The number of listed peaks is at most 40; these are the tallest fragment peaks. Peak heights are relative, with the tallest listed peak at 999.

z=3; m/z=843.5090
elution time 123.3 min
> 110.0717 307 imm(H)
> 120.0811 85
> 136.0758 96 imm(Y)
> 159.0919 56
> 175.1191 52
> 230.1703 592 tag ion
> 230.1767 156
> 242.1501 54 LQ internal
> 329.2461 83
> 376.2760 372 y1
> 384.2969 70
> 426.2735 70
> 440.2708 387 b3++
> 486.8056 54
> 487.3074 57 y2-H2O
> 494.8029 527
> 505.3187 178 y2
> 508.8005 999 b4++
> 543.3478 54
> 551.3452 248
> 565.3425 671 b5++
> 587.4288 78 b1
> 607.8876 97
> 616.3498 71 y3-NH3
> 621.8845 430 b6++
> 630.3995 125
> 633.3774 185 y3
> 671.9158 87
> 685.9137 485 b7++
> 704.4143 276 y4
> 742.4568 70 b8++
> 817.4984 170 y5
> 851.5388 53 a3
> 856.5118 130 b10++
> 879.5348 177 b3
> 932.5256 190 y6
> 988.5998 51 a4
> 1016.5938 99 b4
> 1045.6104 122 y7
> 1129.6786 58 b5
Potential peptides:
  (tmt)-K(tmt)YEHLLQLLDLAQEK(tmt) - 99%
Molecular formula: C108[13C]12H197N24[15N]3O31 | Error: +2.7 ppm | Bonds covered: 13 of 14 | Organism: Homo sapiens | Neutral mass: 2527.505 Da | Stretches of unproven order: Y2-E3

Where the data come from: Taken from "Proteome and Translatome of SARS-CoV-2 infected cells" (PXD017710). Species: Homo sapiens. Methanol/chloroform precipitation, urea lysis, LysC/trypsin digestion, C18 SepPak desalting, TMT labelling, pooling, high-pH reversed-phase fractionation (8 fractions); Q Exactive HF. The sample: run type: fraction series; material: cells; fraction: 7. The protease used was trypsin. Spectra were recorded on Q Exactive HF using HCD fragmentation.